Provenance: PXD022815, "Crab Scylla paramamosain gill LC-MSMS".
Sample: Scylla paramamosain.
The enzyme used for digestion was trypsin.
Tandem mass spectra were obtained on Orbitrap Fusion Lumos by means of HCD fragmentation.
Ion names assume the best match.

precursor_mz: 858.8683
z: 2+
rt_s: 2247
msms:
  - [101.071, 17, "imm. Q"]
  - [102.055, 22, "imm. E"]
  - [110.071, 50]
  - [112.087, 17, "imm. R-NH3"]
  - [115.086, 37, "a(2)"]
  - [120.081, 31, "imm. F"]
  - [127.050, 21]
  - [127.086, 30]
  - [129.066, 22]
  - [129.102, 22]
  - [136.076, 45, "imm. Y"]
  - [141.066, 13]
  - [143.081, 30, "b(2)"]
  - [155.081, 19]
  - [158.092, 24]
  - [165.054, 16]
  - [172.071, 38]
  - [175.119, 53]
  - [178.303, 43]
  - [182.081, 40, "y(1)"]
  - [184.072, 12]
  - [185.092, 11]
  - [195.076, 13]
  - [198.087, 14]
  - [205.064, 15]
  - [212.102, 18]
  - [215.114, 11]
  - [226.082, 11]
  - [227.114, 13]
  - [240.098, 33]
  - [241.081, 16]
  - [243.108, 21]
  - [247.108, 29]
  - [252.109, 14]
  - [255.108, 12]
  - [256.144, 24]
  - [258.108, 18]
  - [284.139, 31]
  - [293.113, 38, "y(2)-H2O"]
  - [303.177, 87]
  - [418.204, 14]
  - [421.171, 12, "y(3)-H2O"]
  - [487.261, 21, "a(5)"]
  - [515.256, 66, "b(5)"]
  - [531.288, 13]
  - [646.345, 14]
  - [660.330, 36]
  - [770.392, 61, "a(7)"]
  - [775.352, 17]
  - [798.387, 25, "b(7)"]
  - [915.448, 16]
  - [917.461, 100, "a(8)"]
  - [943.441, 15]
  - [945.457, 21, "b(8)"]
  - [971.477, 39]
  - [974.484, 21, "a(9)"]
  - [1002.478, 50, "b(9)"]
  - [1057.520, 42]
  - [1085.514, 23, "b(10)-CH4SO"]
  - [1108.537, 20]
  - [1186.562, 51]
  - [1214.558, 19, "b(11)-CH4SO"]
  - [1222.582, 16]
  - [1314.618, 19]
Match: AAESRPWFGM[+15.9949]EQEY
ID confidence: highly likely
Modified residues: oxidation on M10
Molecular formula: C76H105N19O25S
Calculated mass: 1715.7250 Da
Error: -1.7 ppm
Bonds covered: 6 of 13
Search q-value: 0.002
Protein match: Glutamine synthetase (O3P69_012085, A0AAW0TCJ6)
Protein positions: 264-277
Organism: Scylla paramamosain
Precursor neutral mass: 1715.722 Da
Peptide ends: one end was not made by the enzyme
Order taken from the database: E3-R5, P6-W7, M10-E13